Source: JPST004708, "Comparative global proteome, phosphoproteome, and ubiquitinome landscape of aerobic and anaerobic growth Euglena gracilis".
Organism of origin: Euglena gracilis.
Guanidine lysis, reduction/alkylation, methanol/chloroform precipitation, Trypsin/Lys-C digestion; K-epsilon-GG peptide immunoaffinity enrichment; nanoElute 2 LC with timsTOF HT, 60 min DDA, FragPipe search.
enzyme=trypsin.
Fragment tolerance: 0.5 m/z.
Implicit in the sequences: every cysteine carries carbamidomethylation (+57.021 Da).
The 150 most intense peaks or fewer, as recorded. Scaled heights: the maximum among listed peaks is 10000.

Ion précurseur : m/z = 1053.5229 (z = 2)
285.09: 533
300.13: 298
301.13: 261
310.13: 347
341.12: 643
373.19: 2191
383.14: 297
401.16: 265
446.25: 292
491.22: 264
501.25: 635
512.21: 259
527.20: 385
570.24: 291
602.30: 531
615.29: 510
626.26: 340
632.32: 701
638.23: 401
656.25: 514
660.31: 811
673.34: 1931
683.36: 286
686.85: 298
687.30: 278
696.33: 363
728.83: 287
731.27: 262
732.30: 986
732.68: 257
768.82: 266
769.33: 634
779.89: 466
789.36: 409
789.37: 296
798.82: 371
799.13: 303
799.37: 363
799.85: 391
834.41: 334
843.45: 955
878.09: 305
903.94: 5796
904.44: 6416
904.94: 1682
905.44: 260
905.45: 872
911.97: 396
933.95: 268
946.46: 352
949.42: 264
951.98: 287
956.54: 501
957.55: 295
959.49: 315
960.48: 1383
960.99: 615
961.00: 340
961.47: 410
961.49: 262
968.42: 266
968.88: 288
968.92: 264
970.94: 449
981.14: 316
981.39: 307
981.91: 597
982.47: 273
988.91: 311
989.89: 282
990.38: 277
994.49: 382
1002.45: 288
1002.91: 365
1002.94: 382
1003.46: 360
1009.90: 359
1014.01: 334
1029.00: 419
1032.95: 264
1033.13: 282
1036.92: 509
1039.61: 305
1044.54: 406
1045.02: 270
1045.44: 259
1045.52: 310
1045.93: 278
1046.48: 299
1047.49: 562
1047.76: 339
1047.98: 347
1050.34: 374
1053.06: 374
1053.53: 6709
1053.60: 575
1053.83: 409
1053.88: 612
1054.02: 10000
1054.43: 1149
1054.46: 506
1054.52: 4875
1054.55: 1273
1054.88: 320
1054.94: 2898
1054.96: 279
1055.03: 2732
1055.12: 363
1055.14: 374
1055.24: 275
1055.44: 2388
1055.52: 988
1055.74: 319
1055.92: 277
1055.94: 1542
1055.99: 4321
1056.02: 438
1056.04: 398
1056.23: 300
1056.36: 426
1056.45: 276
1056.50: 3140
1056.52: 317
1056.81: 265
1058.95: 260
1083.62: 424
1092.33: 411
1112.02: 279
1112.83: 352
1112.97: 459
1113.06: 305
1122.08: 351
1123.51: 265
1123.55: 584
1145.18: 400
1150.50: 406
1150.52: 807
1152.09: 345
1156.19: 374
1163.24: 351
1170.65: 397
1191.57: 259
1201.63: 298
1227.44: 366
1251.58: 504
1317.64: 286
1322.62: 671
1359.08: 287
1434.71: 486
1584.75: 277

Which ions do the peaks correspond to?
y3+ +PTR (373.19), y4+ +Q (501.25), y5+ +T (602.30), y6+ +A (673.34), y8+ +GL (843.45), y9+ +L (956.54), y11+ +DV (1170.65), y12+ +F (1317.64), y17++ (904.44), y18++ +L (960.48), b3+ +GEL (300.13), b7+ (732.30), b8+ +G (789.36), b11+ +FDV (1150.52), y6-NH3+ (656.25), y9+ iso1 (957.55)

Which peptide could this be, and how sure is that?
GELPGDYGFDVLGLATQPTR
Probability correct: 0.99